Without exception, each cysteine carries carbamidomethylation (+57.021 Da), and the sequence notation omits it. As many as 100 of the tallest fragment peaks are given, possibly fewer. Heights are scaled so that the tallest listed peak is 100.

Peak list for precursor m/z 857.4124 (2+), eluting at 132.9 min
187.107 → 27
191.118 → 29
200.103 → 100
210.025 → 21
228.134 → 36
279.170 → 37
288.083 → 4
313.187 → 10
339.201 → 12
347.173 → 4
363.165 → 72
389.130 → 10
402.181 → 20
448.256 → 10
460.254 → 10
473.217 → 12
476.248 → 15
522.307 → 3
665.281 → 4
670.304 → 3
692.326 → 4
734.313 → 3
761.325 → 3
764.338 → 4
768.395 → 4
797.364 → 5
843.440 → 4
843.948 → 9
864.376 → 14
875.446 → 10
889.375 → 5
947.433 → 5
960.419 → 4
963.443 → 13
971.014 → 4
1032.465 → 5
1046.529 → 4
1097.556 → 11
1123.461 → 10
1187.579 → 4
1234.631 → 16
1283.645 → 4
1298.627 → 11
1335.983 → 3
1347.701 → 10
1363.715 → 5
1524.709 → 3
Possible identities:
1. AQYITDGDVCIQAFL 99%
Modifications: only the fixed ones; Monoisotopic mass: 1712.8080 Da; Matched intensity: 56%; Backbone bonds with an ion: 8 of 14; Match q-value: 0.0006; Observed mass: 1712.810 Da; Cleavage: one end was not made by the enzyme; Order not fixed by the main ion series: A1-Q2, T5-D6, G7-D8, I11-A13, F14-L15
Peak identities:
ion	m/z
b2	200.103
y2	279.170
DGD internal	288.083
IQA internal	313.187
QAF internal	347.173
b3	363.165
TDGD internal	389.130
CIQ internal	402.181
a4	448.256
y4-H2O	460.254
CIQA internal	473.217
b4	476.248
b6	692.326
b8	864.376
b9	963.443
b10	1123.461

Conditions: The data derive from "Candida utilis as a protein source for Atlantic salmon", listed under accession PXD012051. Derived from Salmo salar. The digesting enzyme was trypsin. Instrument for these spectra: Q Exactive.